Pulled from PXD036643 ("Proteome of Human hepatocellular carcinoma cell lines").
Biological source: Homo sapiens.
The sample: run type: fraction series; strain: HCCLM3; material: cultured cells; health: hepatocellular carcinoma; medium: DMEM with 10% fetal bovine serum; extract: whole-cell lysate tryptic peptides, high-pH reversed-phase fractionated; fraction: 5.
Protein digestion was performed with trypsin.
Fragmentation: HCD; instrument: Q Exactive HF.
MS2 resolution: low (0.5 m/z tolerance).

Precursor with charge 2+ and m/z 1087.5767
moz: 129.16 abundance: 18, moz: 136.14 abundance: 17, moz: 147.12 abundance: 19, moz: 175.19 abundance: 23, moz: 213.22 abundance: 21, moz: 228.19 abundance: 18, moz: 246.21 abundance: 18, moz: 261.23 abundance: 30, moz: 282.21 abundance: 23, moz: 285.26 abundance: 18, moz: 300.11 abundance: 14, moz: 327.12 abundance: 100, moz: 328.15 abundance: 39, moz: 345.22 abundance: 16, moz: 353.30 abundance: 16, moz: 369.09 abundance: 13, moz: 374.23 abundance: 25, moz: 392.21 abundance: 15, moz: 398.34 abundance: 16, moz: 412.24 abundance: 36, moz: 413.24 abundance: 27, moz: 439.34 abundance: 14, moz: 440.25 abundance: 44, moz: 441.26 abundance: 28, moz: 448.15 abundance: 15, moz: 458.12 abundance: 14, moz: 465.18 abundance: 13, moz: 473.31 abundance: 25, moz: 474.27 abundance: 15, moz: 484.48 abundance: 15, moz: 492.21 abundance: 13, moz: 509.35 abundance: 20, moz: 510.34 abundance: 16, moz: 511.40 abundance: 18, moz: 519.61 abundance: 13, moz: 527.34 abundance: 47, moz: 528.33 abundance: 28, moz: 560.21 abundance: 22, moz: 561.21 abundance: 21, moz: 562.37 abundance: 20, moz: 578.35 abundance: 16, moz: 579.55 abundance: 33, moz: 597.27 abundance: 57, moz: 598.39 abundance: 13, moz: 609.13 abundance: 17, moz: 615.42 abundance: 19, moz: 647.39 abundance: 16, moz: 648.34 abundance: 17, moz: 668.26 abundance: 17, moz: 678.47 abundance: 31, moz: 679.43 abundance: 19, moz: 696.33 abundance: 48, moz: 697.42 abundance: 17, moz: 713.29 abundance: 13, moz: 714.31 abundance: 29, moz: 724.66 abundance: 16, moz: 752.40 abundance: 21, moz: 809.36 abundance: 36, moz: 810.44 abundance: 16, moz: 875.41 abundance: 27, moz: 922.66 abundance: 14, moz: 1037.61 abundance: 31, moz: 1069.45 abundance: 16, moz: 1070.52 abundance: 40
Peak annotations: 129.16 -> a1 or y1-H2O; 147.12 -> y1; 228.19 -> y2-H2O; 246.21 -> y2; 327.12 -> y3-H2O; 345.22 -> y3; 440.25 -> y4-H2O; 511.40 -> b4; 752.40 -> b6; 809.36 -> b7; 810.44 -> b7 isotope; 922.66 -> b8; 1037.61 -> b9
First choice: RILQQLGLDSTC[+57.0215]EDSIVVK
Reliability: 0.99
PTMs: carbamidomethylation on C12 | Elemental formula: C92H160N26O32S | Monoisotopic mass: 2173.1413 Da | Backbone bonds with an ion: 8 of 18 | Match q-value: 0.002 | Protein match: Hexokinase HKDC1 (HKDC1, Q2TB90) | Residues: 801-819 | Protein's organism: Homo sapiens | Neutral mass: 2173.139 Da | Order not shown by the fragments: R1-Q4, Q5-L6, S10-I16